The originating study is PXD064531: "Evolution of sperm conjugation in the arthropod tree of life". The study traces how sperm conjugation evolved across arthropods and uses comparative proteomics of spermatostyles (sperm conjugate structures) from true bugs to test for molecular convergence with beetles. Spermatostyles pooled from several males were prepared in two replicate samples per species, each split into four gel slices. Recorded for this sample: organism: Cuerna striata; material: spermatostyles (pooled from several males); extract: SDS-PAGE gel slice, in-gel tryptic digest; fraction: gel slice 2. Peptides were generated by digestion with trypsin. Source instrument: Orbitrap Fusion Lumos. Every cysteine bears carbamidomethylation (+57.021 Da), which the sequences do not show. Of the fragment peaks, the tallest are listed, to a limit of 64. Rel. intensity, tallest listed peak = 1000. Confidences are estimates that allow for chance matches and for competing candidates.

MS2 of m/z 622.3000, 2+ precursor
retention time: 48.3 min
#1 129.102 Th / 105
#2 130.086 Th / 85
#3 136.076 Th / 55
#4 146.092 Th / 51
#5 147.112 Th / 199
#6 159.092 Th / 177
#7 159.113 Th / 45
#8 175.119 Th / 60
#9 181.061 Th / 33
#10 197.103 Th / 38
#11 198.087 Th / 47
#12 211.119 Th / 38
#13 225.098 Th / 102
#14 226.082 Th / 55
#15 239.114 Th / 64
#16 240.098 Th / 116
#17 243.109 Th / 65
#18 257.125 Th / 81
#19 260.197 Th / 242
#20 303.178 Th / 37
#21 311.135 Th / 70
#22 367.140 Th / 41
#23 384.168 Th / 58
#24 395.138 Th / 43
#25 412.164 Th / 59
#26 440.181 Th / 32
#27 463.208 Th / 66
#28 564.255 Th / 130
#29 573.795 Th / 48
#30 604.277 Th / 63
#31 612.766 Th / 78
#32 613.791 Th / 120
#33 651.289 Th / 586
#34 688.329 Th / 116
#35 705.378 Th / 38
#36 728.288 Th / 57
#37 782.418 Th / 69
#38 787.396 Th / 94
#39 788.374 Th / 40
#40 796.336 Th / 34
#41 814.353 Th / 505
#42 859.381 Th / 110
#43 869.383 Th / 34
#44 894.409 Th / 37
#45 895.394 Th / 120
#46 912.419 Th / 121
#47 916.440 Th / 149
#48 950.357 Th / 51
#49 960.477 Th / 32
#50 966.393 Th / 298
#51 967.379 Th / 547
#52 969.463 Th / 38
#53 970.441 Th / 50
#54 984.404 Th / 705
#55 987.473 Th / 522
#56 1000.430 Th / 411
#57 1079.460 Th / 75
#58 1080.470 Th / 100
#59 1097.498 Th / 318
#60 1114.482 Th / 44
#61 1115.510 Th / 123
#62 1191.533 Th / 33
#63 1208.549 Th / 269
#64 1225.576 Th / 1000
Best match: unknown
Precursor neutral mass: 1242.585 Da